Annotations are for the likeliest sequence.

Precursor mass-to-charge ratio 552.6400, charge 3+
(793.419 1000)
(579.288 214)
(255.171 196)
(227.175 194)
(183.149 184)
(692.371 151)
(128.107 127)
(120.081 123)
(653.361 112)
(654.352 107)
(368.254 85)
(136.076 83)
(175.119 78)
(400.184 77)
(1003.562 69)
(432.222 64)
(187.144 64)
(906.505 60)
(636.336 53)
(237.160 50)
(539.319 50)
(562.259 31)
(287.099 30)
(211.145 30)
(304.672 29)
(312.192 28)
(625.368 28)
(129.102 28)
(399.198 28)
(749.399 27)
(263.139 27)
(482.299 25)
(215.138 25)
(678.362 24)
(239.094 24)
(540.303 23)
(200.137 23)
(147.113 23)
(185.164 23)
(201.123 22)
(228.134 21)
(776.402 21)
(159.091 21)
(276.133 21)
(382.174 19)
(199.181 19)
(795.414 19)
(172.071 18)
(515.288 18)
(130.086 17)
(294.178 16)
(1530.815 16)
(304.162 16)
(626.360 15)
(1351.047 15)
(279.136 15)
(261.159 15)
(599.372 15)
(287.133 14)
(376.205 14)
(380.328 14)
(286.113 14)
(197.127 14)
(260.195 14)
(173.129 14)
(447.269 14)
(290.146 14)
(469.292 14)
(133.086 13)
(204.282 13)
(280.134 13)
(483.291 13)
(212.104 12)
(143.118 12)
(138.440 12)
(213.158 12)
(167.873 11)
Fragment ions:
175.119	y1
304.162	y2
432.222	y3
579.288	y4
290.146	y4^2+
692.371	y5
793.419	y6
906.505	y7
1003.562	y8
255.171	b2
368.254	b3
482.299	b4
539.319	b5
653.361	b6
287.133	y2-17
562.259	y4-17
237.160	b2-18
636.336	b6-17
128.107	a1
227.175	a2
625.368	a6
172.071	internal NG
183.149	internal PI-28
185.164	internal VI-28
187.144	internal IT-28
197.127	internal IT-18
211.145	internal PI
212.104	internal NP
213.158	internal VI
215.138	internal IT
228.134	internal IN
261.159	internal IF
276.133	internal FQ
286.113	internal NGN
312.192	internal PIT
399.198	internal INGN
120.081	immonium F
Possible identities:
* (ac)-LVINGNPITIFQER - 99%
Chemical formula: C75H122N20O22
Precursor error: -3.7 ppm
Intensity explained: 78%
Cleavages seen: 12 of 13
Protein: Glyceraldehyde-3-phosphate dehydrogenase (GAPDH, P04406)

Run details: The sample was taken from Homo sapiens. Recorded for this sample: material: cultured cells; medium: RPMI 1640 with 10% fetal calf serum. Protease: trypsin. Frag. method: HCD.